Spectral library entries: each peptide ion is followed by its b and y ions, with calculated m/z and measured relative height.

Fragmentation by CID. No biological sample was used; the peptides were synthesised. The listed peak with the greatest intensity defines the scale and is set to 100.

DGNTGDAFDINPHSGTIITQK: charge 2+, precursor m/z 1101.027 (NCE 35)
376.219 -> I=14 y3
489.303 -> I=10 y4
541.304 -> I=2 y10++
560.195 -> I=4 b6
598.325 -> I=2 y11++
602.387 -> I=7 y5
631.232 -> I=3 b7
654.867 -> I=2 y12++
703.435 -> I=4 y6
712.381 -> I=2 y13++
721.303 -> I=2 b14++
760.456 -> I=20 y7
778.300 -> I=7 b8
821.433 -> I=38 y15++
847.488 -> I=28 y8
856.879 -> I=3 b17++
878.947 -> I=4 y16++
893.327 -> I=21 b9
907.458 -> I=13 y17++
913.421 -> I=2 b18++
957.981 -> I=7 y18++
984.547 -> I=23 y9
1006.411 -> I=13 b10
1015.003 -> I=4 y19++
1027.974 -> I=7 b20++
1043.514 -> I=75 y20++
1081.600 -> I=100 y10
1120.454 -> I=7 b11
1195.643 -> I=63 y11
1217.507 -> I=1 b12
1308.727 -> I=47 y12
1354.566 -> I=16 b13
1423.754 -> I=32 y13
1441.598 -> I=11 b14
1498.619 -> I=2 b15
1570.822 -> I=18 y14
1599.667 -> I=4 b16
1641.859 -> I=13 y15
1712.751 -> I=8 b17
1813.908 -> I=3 y17
1825.835 -> I=14 b18
1926.883 -> I=3 b19

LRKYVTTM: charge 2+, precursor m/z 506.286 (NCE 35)
150.058 -> I=7 y1
251.106 -> I=42 y2
270.192 -> I=7 b2
330.713 -> I=5 b5++
352.154 -> I=8 y3
381.237 -> I=17 b6++
398.287 -> I=13 b3
431.761 -> I=59 b7++
449.744 -> I=16 y7++
451.222 -> I=6 y4
561.351 -> I=18 b4
614.285 -> I=4 y5
660.419 -> I=100 b5
742.380 -> I=10 y6
761.467 -> I=61 b6
862.515 -> I=13 b7

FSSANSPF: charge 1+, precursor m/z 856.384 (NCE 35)
263.139 -> I=19 y2
322.140 -> I=2 b3
350.171 -> I=9 y3
393.177 -> I=3 b4
464.214 -> I=8 y4
507.220 -> I=24 b5
535.251 -> I=3 y5
594.252 -> I=100 b6
622.283 -> I=31 y6
691.305 -> I=7 b7
709.315 -> I=3 y7

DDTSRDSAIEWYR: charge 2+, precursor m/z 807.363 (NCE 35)
338.182 -> I=1 y2
524.262 -> I=13 y3
575.242 -> I=3 b5
641.812 -> I=3 y10++
653.304 -> I=4 y4
690.269 -> I=9 b6
692.336 -> I=100 y11++
749.850 -> I=35 y12++
766.388 -> I=3 y5
777.301 -> I=3 b7
837.425 -> I=2 y6
848.338 -> I=1 b8
924.457 -> I=14 y7
961.422 -> I=3 b9
1039.484 -> I=6 y8
1090.465 -> I=14 b10
1276.544 -> I=3 b11
1439.607 -> I=3 b12